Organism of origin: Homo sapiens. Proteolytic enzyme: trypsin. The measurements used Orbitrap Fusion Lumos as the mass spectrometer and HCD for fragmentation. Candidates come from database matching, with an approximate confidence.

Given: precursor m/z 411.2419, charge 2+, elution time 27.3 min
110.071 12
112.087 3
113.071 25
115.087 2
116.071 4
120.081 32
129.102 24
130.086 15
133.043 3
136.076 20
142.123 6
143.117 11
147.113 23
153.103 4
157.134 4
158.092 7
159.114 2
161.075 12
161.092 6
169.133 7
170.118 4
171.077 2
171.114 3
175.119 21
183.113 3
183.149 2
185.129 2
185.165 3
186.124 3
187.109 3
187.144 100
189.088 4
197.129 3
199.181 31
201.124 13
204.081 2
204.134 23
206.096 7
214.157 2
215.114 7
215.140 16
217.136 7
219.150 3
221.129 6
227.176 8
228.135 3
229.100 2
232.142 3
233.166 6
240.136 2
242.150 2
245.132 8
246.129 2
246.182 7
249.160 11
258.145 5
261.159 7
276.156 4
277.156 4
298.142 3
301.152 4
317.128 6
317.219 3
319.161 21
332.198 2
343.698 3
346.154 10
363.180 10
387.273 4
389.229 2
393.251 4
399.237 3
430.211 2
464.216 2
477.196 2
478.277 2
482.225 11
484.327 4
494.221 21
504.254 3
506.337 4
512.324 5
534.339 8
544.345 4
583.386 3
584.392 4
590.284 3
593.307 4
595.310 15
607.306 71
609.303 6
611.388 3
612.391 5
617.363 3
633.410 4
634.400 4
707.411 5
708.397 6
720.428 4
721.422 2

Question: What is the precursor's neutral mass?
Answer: 820.469 Da, calculated as (m/z − 1.00728) × 2.

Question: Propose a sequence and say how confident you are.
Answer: LLLYDGK - 99%

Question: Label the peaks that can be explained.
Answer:
129.102 → y1-H2O
130.086 → y1-NH3
136.076 → immonium Y
147.113 → y1
186.124 → y2-H2O
187.109 → y2-NH3
199.181 → a2
204.134 → y2
227.176 → b2
301.152 → y3-H2O
319.161 → y3
464.216 → y4-H2O
482.225 → y4
595.310 → y5
708.397 → y6

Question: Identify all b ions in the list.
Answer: b2.